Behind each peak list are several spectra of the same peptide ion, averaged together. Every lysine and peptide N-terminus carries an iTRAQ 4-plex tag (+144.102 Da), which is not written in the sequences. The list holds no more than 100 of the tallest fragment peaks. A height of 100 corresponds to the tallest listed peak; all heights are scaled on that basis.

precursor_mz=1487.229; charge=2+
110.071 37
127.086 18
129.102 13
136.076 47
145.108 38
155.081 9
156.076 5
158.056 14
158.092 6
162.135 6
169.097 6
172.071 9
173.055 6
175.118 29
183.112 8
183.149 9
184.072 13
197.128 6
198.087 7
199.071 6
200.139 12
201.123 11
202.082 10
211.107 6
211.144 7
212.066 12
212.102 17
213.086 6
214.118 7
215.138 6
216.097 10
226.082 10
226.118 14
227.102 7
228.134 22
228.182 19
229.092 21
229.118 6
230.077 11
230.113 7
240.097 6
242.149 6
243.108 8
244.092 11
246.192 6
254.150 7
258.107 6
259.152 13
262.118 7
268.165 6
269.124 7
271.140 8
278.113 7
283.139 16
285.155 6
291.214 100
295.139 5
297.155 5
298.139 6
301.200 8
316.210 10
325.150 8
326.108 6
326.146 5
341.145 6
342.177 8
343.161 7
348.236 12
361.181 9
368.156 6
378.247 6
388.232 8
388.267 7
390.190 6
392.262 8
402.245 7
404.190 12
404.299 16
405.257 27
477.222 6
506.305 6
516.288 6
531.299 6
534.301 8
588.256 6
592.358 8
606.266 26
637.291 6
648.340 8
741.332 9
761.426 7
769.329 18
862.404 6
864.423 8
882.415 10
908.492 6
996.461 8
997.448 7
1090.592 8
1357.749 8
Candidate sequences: {"NMSEYLNIQDNTQLEQFLNENK": "firm, 99%"}
Mods: only the fixed ones
Cleavages seen: 13 of 21
Order taken from the database: I8-Q16
Peak assignments: 136.08 is immonium Y | 145.11 is cleaved tag | 259.15 is b1 | 291.21 is y1 | 388.23 is y2-NH3 | 390.19 is b2 | 405.26 is y2 | 477.22 is b3 | 516.29 is y3-H2O | 534.30 is y3 | 588.26 is b4-H2O | 606.27 is b4 | 648.34 is y4 | 741.33 is a5 | 761.43 is y5 | 769.33 is b5 | 882.42 is b6 | 908.49 is y6 | 996.46 is b7 | 997.45 is b7 isotope

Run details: The sample was obtained from Plasmodium falciparum. The fragments were produced by HCD.